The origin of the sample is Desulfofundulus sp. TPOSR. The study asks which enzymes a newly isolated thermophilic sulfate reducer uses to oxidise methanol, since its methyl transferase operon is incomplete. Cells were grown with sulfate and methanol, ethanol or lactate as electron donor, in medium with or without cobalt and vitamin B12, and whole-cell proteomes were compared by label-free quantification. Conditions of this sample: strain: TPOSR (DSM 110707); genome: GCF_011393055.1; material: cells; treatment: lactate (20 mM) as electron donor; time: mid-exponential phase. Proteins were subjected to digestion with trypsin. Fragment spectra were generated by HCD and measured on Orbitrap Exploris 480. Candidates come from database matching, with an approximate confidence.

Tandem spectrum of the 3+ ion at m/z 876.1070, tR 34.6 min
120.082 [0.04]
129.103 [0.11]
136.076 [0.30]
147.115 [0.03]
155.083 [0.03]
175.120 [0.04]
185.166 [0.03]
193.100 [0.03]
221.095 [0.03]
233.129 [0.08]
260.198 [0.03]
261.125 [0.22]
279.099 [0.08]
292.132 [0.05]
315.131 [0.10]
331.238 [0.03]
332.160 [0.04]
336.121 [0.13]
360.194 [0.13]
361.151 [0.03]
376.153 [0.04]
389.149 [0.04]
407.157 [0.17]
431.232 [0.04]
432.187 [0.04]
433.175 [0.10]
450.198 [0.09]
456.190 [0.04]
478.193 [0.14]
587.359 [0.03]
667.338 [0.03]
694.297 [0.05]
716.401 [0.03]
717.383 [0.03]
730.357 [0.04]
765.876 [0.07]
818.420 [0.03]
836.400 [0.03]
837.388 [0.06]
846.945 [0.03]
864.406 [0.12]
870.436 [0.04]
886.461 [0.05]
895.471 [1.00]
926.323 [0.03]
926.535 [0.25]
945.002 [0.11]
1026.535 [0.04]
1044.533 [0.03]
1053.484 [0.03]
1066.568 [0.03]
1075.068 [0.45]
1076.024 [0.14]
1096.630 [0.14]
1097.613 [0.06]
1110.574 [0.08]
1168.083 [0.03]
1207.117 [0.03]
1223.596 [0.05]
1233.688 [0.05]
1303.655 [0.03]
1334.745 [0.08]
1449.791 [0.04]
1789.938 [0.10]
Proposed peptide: AGYDAPYVPGWDTHGLPIEQQAIK
P(correct): 99%
Formula: C121H176N30O36 | Calculated mass: 2625.2864 Da | Bonds covered: 18 of 23 | Precursor neutral mass: 2625.299 Da | Residues whose order the peaks leave open: A1-Y3, G15-L16, P17-I18
Peak annotations:
* 895.47 = y16++
* 1075.07 = y19++
* 136.08 = imm(Y)
* 926.54 = y8+
* 261.13 = PY internal
* 407.16 = b4+
* 478.19 = b5+
* 1096.63 = y10+
* 360.19 = PYV internal
* 336.12 = GYD internal
* 945.00 = y17++
* 129.10 = y1-H2O+
* 1789.94 = y16+
* 450.20 = a5+
* 279.10 = YD internal
* 233.13 = PY-CO internal
* 1334.75 = y12+
* 1110.57 = y20++
* 837.39 = b8+
* 1233.69 = y11+
* 694.30 = PGWDTH internal
* 292.13 = b3+
* 886.46 = y16-H2O++
* 456.19 = PGWD internal
* 389.15 = b4-H2O+
* 1449.79 = y13+
* 870.44 = precursor-NH3+++
* 1026.54 = y18++
* 332.16 = APY internal
* 431.23 = APYV internal
* 221.10 = GY internal
* 587.36 = y5+
* 846.95 = y15++
* 818.42 = y14++
* 331.24 = y3+
* 1168.08 = y21++
* 260.20 = y2+
* 155.08 = PG internal
* 193.10 = GY-CO internal
* 147.12 = y1+
* 716.40 = y6+